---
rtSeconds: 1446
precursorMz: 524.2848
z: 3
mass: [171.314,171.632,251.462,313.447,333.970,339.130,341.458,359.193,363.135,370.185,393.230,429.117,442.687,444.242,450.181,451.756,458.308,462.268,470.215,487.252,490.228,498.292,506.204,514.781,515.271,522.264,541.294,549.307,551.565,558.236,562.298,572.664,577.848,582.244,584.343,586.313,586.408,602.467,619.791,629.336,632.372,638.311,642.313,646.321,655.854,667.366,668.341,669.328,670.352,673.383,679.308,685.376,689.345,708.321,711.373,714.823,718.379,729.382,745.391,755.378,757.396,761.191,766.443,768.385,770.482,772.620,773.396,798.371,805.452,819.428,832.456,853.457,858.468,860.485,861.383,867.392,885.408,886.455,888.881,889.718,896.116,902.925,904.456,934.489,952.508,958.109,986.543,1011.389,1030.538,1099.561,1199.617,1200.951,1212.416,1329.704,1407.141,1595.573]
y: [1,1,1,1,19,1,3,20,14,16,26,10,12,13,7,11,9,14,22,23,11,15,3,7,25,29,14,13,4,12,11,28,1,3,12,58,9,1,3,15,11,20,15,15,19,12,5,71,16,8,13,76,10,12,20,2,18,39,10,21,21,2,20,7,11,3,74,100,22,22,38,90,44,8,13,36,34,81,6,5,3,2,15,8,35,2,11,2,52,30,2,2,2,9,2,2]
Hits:
1) IFRPDGSLVVQPDK (prob. 0.99)
Monoisotopic mass: 1569.8515 Da
Bonds covered: 8 of 13
From protein: Cyanide hydratase (PDIGIT_LOCUS6106, A0A9W4UBP4)
Measured neutral mass: 1569.833 Da
Residues the ladder does not order: R3-D5, G6-S7, P12-K14
Peaks accounted for: 359.19 is y3; 470.22 is y4-NH3; 487.25 is y4; 586.31 is y5; 629.34 is b5; 655.85 is y12^2; 667.37 is y6-H2O; 668.34 is b6-H2O; 669.33 is b6-NH3; 685.38 is y6; 729.38 is y13^2; 745.39 is a7; 755.38 is b7-H2O; 773.40 is b7

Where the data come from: Source species: Periconia digitata. Conditions of this sample: strain: Y3 (CNCM I-4278); material: mycelium. Protein digestion was performed with trypsin. Instrument: timsTOF Pro.